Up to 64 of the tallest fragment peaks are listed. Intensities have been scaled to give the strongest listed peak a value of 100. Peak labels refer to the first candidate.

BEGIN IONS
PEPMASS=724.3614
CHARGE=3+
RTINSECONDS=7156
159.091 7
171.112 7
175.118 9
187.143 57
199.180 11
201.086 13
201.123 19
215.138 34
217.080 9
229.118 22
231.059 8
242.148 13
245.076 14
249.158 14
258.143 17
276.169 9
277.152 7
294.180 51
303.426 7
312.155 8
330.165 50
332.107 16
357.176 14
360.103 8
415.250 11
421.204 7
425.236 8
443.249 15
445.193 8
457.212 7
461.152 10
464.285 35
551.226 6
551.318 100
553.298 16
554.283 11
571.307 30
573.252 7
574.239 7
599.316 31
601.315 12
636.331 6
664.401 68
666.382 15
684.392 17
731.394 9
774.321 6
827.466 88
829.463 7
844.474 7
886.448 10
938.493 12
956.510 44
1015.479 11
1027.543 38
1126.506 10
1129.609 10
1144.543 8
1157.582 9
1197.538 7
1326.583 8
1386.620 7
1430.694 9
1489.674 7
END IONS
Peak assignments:
m/z 171.112: internal GI
m/z 187.143: a2
m/z 201.086: internal EA
m/z 201.123: internal IS
m/z 215.138: b2
m/z 217.080: internal TD
m/z 229.118: internal LD
m/z 231.059: internal DD
m/z 242.148: internal IQ
m/z 245.076: internal DE
m/z 258.143: internal ISG
m/z 276.169: y2-18
m/z 277.152: y2-17
m/z 294.180: y2
m/z 312.155: b3-18
m/z 330.165: b3
m/z 332.107: internal TDD
m/z 357.176: internal DIQ
m/z 360.103: internal DDE
m/z 421.204: internal YISG
m/z 425.236: b4-18
m/z 443.249: b4
m/z 445.193: internal LTDD
m/z 461.152: internal TDDE
m/z 464.285: y4
m/z 551.318: y5
m/z 553.298: b5-18
m/z 554.283: b5-17
m/z 571.307: b5
m/z 664.401: y6
m/z 666.382: b6-18
m/z 684.392: b6
m/z 827.466: y7
m/z 938.493: y8-18
m/z 956.510: y8
m/z 1027.543: y9
m/z 1144.543: b10
m/z 1489.674: b13-18
Top hit: TLDIQLTDDEAEYISGIFK (0.99)
Chemical formula: C97H151N21O35
Calculated monoisotopic mass: 2170.0681 Da
Precursor mass error: -2.7 ppm
Explained intensity: 79%
From protein: Ion channel associated enzyme (BATR1942_20010, A0ABM5M4F4)
Residues: 292-310
Organism: Bacillus atrophaeus
Order not shown by the fragments: T1-L2, T7-E10, G16-I17, F18-K19

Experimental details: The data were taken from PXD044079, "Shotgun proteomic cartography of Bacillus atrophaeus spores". Origin (species): Bacillus atrophaeus ATCC 9372. Sample conditions: strain: ATCC 9372; material: spores; extract: SDS-PAGE single band, trypsin digest. The protease used was trypsin. Analysis was carried out on Q Exactive HF.